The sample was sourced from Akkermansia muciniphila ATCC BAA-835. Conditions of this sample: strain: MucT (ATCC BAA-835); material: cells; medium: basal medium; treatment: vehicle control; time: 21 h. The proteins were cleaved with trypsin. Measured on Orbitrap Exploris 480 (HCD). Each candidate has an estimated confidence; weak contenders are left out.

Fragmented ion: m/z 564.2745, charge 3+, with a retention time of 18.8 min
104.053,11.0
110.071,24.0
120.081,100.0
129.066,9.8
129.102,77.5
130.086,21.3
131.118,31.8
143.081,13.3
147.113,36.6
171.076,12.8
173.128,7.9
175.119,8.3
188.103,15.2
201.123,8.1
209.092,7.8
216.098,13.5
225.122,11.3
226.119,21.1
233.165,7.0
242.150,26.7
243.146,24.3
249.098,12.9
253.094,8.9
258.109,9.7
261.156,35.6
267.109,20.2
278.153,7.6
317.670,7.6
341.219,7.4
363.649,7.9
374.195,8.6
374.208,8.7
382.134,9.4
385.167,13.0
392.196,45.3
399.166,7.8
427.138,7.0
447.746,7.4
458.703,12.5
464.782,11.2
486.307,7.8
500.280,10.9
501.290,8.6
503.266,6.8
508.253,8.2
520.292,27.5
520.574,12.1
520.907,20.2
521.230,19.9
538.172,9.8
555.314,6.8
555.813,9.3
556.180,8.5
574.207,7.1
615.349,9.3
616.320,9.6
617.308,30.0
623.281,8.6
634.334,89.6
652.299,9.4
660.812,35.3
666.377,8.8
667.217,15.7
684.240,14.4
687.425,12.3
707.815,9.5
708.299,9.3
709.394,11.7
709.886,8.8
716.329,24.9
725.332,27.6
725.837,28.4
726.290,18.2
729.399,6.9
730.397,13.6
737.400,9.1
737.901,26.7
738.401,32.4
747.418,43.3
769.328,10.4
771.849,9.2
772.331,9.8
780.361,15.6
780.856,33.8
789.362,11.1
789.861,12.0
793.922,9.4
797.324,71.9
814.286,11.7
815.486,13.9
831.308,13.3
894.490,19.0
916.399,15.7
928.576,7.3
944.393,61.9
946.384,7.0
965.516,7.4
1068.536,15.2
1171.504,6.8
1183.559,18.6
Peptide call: IQEHDCAFINKMNK (99%)
Mods: none | Theoretical neutral mass: 1689.7967 Da | Backbone bonds with an ion: 13 of 13 | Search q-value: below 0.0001 | Organism: Akkermansia muciniphila
Fragment matches: 104.05 [imm(M)]; 110.07 [imm(H)]; 120.08 [imm(F)]; 129.10 [y1-H2O]; 130.09 [y1-NH3]; 147.11 [y1]; 225.12 [b2-NH3]; 242.15 [b2]; 243.15 [y2-H2O]; 249.10 [internal EH-H2O]; 253.09 [internal HD]; 258.11 [internal QE]; 261.16 [y2]; 267.11 [internal EH]; 317.67 [y5++]; 363.65 [b6++]; 374.21 [y6++]; 382.13 [internal EHD]; 392.20 [y3]; 399.17 [b7++]; 427.14 [internal HDCA]; 447.75 [y7++]; 503.27 [y4-NH3]; 508.25 [b4]; 520.29 [y4]; 617.31 [y5-NH3]; 623.28 [b5]; 634.33 [y5]; 652.30 [y11-NH3++]; 660.81 [y11++]; 716.33 [y12-H2O++]; 725.33 [y12++]; 725.84 [y12++ 13C]; 726.29 [b6]; 730.40 [y6-NH3]; 747.42 [y6]; 769.33 [a7]; 780.36 [y13-H2O++]; 780.86 [y13-NH3++]; 789.36 [y13++]; 789.86 [y13++ 13C]; 797.32 [b7]; 894.49 [y7]; 916.40 [a8]; 944.39 [b8]; 965.52 [y8]; 1068.54 [y9]; 1171.50 [b10]; 1183.56 [y10]